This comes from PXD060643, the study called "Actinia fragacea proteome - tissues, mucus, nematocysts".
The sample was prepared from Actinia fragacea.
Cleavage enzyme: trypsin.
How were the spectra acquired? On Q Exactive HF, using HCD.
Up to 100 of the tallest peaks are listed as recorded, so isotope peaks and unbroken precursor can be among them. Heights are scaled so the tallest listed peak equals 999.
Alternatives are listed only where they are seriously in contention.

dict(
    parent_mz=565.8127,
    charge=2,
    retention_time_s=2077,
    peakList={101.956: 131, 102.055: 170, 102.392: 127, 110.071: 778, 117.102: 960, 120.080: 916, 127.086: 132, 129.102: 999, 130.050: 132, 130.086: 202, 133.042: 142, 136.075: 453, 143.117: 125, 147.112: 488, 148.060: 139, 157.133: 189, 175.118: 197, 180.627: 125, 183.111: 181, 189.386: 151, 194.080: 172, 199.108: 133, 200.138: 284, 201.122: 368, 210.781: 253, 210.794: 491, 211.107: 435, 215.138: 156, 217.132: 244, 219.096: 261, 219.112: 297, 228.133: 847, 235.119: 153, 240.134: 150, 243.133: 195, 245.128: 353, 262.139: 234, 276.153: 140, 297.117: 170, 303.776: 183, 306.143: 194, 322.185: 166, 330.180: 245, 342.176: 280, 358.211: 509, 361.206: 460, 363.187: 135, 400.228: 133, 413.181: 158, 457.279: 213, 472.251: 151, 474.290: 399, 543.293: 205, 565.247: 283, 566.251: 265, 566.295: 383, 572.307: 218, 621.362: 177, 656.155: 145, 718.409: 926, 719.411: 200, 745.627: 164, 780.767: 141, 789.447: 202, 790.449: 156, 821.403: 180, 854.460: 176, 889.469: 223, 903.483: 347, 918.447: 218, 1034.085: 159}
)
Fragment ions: 147.112 [y1+ +K]; 262.139 [y2+ +D]; 361.206 [y3+ +V]; 474.290 [y4+ +I]; 621.362 [y5+ +F]; 718.409 [y6+ +P]; 789.447 [y7+ +A]; 903.483 [y8+ +N]; 228.133 [b2+ +VQ]; 342.176 [b3+ +N]; 129.102 [y1-H2O+]; 130.086 [y1-NH3+]; 211.107 [b2-NH3+]; 200.138 [a2+]; 358.211 [int(PFI)]; 457.279 [int(PFIV)]; 572.307 [int(PFIVD)]; 120.080 [imm F]; 719.411 [y6+ M+1]; 790.449 [y7+ M+1]
Peptide: VQNAPFIVDK (99%)
Formula: C52H83N13O15
Theoretical neutral mass: 1129.6132 Da
Error: -2.0 ppm
Explained intensity: 42%
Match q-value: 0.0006
Source protein: Uncharacterized protein LOC116294985 (LOC116294985, A0A6P8I0Y9)
Protein positions: 296-305
Neutral mass: 1129.611 Da